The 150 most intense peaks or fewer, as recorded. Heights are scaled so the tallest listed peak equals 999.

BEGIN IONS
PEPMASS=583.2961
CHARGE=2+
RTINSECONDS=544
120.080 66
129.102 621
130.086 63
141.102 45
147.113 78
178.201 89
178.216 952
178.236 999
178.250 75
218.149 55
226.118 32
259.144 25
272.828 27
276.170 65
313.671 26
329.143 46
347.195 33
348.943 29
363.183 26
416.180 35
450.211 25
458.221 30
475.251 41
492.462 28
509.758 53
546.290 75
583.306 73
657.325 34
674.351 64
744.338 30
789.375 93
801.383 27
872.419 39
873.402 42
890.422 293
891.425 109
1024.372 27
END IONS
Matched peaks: 147.113 is y1; 218.149 is y2; 347.195 is y3; 475.251 is y4; 546.290 is y5; 674.351 is y6; 789.375 is y7; 890.422 is y8; 509.758 is y9^2+; 276.170 is b2; 129.102 is y1-18; 130.086 is y1-17; 458.221 is y4-17; 657.325 is y6-17; 872.419 is y8-18; 873.402 is y8-17; 259.144 is b2-17; 801.383 is b7-18; 329.143 is internal-AQE; 416.180 is internal-TDQA; 120.080 is Imm-F; 891.425 is y8 isotope
Sequence: FKTDQAQEAK 99%
Modifications: none
Molecular formula: C50H80N14O18
Precursor mass error: +0.1 ppm
Cleavages seen: 9 of 9
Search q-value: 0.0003
From protein: Signal recognition particle 9 kDa protein (SRP9, Q9SMU7)
Order not shown by the fragments: none

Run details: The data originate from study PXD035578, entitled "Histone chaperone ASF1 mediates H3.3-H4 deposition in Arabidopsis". The biological source of the sample is Arabidopsis thaliana. The sample: strain: Col-0; method: IP-MS, 140 min gradient, Orbitrap. The protein sample was treated with trypsin for digestion. How were the ions fragmented? By HCD.